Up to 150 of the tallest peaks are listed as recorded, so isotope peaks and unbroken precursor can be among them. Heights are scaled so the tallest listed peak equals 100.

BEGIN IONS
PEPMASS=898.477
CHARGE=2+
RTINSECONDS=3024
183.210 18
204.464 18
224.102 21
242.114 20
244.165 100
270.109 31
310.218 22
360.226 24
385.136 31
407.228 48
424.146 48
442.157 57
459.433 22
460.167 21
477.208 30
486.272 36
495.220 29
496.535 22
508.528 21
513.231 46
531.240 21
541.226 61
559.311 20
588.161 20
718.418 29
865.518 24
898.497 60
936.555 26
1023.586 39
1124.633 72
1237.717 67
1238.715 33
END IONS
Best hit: EGTDGVITSAVFVLYPK, 0.99
Elemental formula: C83H130N18O26 | Matched intensity: 56% | Protein: Oxidoreductase, FAD-binding (CT1139, Q8KDB5) | Residues: 325-341 | Species: Chlorobaculum tepidum | Neutral mass: 1794.939 Da | Order not fixed by the main ion series: E1-G5, V11-L14, P16-K17
Assignments: y2 = 244.165, y3 = 407.228, y7 = 865.518, y8 = 936.555, y9 = 1023.586, y10 = 1124.633, y11 = 1237.717, b5 = 460.167, b3-18 = 270.109, b4-18 = 385.136, b5-18 = 442.157, b6-18 = 541.226, int FVL = 360.226, y11+i = 1238.715

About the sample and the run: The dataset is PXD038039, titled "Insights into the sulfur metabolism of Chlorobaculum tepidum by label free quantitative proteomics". This one is from Chlorobaculum tepidum TLS. Recorded for this sample: material: extracellular sulfur globules; time: 20 hours post incubation. enzyme=trypsin. These are HCD spectra.